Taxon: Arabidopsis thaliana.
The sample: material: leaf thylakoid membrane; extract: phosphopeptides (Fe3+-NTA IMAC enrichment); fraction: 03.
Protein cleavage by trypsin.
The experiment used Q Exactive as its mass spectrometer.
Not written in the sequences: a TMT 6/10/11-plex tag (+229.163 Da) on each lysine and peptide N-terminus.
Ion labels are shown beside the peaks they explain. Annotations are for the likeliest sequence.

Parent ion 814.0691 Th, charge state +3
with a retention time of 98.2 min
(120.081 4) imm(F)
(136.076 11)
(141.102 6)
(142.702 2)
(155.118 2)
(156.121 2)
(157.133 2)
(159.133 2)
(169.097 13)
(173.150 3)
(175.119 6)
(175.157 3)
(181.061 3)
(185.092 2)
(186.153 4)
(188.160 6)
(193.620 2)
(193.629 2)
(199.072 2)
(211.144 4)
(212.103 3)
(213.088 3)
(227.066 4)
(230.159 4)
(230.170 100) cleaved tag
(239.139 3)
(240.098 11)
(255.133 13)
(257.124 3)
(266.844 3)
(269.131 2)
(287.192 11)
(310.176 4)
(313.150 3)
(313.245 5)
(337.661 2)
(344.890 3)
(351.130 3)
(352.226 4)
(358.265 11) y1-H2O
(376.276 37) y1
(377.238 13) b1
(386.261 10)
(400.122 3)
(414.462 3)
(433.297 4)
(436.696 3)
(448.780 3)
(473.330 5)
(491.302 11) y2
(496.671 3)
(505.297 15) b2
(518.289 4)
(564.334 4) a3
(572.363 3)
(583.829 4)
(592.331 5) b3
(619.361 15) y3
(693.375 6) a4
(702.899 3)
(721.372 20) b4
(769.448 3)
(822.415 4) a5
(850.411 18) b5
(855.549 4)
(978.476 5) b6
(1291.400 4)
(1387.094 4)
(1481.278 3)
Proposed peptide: FQSEEQQQTEDELQDK
Match confidence: high, 99%
Mods: only the fixed ones
Formula: C97[13C]8H164N24[15N]2O40
Error: +1.9 ppm
Matched intensity: 54%
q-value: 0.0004
Source protein: Beta-casein (CSN2, P02666)
Residues: 48-63
Observed mass: 2439.185 Da